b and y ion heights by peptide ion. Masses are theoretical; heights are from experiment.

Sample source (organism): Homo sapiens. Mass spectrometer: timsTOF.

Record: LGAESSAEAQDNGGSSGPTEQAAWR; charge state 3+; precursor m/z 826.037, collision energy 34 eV
1. 508.251 | 633 y9(2+)
2. 616.294 | 526 b7
3. 745.336 | 794 b8
4. 966.428 | 999 y19(2+)
5. 1009.944 | 401 y20(2+)
6. 1053.460 | 794 y21(2+)
7. 1117.981 | 704 y22(2+)

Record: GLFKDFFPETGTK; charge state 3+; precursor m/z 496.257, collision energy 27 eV
1. 316.666 | 999 y6(2+)
2. 406.230 | 367 y4
3. 535.272 | 619 y5
4. 561.303 | 360 b5
5. 632.325 | 693 y6
6. 708.372 | 279 b6
7. 855.440 | 387 b7
8. 926.462 | 61 y8
9. 1041.489 | 313 y9

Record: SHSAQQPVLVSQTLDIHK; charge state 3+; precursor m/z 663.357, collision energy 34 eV
1. 312.130 | 506 b3
2. 368.672 | 537 b7(2+)
3. 471.256 | 617 y8(2+)
4. 511.226 | 530 b5
5. 512.283 | 426 y4
6. 520.790 | 999 y9(2+)
7. 524.283 | 697 b10(2+)
8. 625.367 | 259 y5
9. 639.284 | 253 b6
10. 675.393 | 518 y12(2+)
11. 726.414 | 351 y6
12. 796.407 | 290 b15(2+)
13. 835.406 | 173 b8
14. 854.473 | 142 y7
15. 941.505 | 296 y8
16. 948.490 | 247 b9
17. 1040.573 | 407 y9

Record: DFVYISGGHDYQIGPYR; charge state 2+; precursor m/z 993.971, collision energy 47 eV
1. 263.103 | 738 b2
2. 362.171 | 725 b3
3. 435.235 | 666 y3
4. 492.257 | 999 y4
5. 525.234 | 345 b4
6. 605.341 | 606 y5
7. 733.399 | 797 y6
8. 896.462 | 797 y7
9. 976.452 | 523 b9
10. 1091.479 | 809 b10
11. 1205.570 | 345 y10
12. 1262.591 | 238 y11
13. 1349.623 | 571 y12
14. 1382.601 | 809 b12

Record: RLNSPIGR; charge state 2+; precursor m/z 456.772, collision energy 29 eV
1. 384.235 | 284 b3
2. 442.277 | 576 y4
3. 471.267 | 624 b4
4. 529.309 | 479 y5
5. 643.352 | 721 y6
6. 681.404 | 354 b6
7. 738.426 | 319 b7
8. 756.436 | 999 y7

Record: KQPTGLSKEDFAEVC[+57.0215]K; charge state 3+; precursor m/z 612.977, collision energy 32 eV
1. 257.161 | 876 b2
2. 307.143 | 999 y2
3. 512.283 | 473 b5
4. 606.292 | 798 y5
5. 606.782 | 859 y10(2+)
6. 742.359 | 850 y13(2+)
7. 753.360 | 482 y6
8. 790.885 | 719 y14(2+)
9. 1231.632 | 552 b11

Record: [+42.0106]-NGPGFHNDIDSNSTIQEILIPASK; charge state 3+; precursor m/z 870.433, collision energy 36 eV
1. 402.235 | 204 y4
2. 441.180 | 569 b8(2+)
3. 515.319 | 999 y5
4. 555.236 | 376 b10(2+)
5. 556.340 | 392 y10(2+)
6. 655.773 | 537 b12(2+)
7. 699.289 | 591 b13(2+)
8. 741.487 | 376 y7
9. 749.813 | 414 b14(2+)
10. 808.430 | 575 y15(2+)
11. 870.385 | 440 b16(2+)
12. 870.529 | 285 y8
13. 934.906 | 301 b17(2+)
14. 991.448 | 354 b18(2+)
15. 998.588 | 279 y9
16. 1047.990 | 489 b19(2+)
17. 1104.532 | 269 b20(2+)
18. 1150.082 | 510 y21(2+)
19. 1153.058 | 285 b21(2+)
20. 1198.608 | 440 y22(2+)
21. 1498.619 | 48 b14

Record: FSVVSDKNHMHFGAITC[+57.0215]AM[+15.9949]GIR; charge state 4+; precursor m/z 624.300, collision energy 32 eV
1. 433.245 | 999 b4
2. 492.260 | 666 y4
3. 563.297 | 916 y5
4. 635.304 | 638 b6
5. 723.328 | 657 y6
6. 779.367 | 749 b14(2+)
7. 809.376 | 342 y14(2+)
8. 824.375 | 379 y7
9. 835.909 | 472 b15(2+)
10. 1008.497 | 574 y9
11. 1014.500 | 398 b9
12. 1081.009 | 407 y19(2+)

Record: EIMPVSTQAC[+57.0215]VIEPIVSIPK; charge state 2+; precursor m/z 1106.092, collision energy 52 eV
1. 570.296 | 663 b5
2. 657.328 | 999 b6
3. 753.487 | 672 y7
4. 758.375 | 319 b7
5. 882.529 | 353 y8
6. 886.434 | 411 b8
7. 995.614 | 311 y9
8. 1254.713 | 672 y11

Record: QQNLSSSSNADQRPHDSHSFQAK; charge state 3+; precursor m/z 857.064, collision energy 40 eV
1. 571.283 | 224 b5
2. 719.353 | 434 y12(2+)
3. 804.400 | 999 y7
4. 999.954 | 234 y18(2+)
5. 1043.470 | 663 y19(2+)
6. 1157.034 | 473 y21(2+)

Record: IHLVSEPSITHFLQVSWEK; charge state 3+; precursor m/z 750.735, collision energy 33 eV
1. 251.150 | 520 b2
2. 364.234 | 999 b3
3. 462.235 | 419 y3
4. 463.303 | 311 b4
5. 539.301 | 275 b10(2+)
6. 549.267 | 311 y4
7. 587.306 | 359 y9(2+)
8. 607.830 | 520 b11(2+)
9. 648.335 | 138 y5
10. 679.377 | 574 b6
11. 681.364 | 455 b12(2+)
12. 776.394 | 568 y6
13. 786.414 | 532 y13(2+)
14. 863.462 | 263 b8
15. 889.478 | 365 y7
16. 894.452 | 616 y15(2+)
17. 894.986 | 407 b16(2+)
18. 943.986 | 443 y16(2+)
19. 976.546 | 329 b9
20. 988.025 | 467 b17(2+)
21. 1000.528 | 664 y17(2+)
22. 1036.546 | 407 y8
23. 1173.605 | 221 y9

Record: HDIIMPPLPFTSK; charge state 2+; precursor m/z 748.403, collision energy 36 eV
1. 253.093 | 630 b2
2. 335.193 | 557 y3
3. 366.177 | 999 b3
4. 479.261 | 583 b4
5. 482.261 | 610 y4
6. 579.314 | 697 y5
7. 610.302 | 537 b5
8. 692.398 | 74 y6
9. 886.503 | 597 y8
10. 917.491 | 288 b8
11. 1017.544 | 215 y9
12. 1130.628 | 181 y10
13. 1243.712 | 516 y11
14. 1262.660 | 315 b11
15. 1358.739 | 422 y12